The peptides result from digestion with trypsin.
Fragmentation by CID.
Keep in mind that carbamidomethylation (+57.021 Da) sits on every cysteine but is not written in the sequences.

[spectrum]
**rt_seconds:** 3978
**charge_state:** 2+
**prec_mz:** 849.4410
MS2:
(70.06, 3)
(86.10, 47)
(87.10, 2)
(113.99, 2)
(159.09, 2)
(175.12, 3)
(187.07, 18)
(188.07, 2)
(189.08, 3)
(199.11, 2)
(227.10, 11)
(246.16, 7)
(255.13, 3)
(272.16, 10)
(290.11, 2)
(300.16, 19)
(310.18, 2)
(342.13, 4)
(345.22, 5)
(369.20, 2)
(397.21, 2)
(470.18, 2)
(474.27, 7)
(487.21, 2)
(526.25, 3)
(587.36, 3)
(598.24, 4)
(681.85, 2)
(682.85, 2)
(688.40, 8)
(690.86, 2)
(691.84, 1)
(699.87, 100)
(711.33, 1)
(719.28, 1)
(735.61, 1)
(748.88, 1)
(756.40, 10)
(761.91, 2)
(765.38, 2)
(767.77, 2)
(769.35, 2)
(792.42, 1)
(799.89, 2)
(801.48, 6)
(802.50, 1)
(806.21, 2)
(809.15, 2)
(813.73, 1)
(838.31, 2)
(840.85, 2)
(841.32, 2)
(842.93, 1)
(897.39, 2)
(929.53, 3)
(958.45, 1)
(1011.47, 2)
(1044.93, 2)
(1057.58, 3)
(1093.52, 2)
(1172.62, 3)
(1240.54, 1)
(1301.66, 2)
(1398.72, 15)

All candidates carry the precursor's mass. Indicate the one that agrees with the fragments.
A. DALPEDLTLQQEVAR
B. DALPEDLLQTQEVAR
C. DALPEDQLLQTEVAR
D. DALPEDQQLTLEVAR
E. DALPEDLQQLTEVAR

D, peptide DALPEDQQLTLEVAR. Matching b and y ions: 14 for A, 14 for B, 16 for C, 20 for D and 15 for E.

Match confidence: 99%
Annotation: immonium P 70.06, immonium L/I 86.10, immonium L/I isotope 87.10, y1 175.12, b2 187.07, internal PE-CO 199.11, internal PE 227.10, y2 246.16, a3 272.16, b3 300.16, y3 345.22, b4 397.21, internal PEDQ 470.18, y4 474.27, b5 526.25, y5 587.36, internal PEDQQ 598.24, y6 688.40, y12-H2O++ 690.86, y12++ 699.87, internal PEDQQL 711.33, y13++ 756.40, b7 769.35, y7 801.48, b8 897.39, y8 929.53, y9 1057.58, b10-H2O 1093.52, y10 1172.62, y11 1301.66, y12 1398.72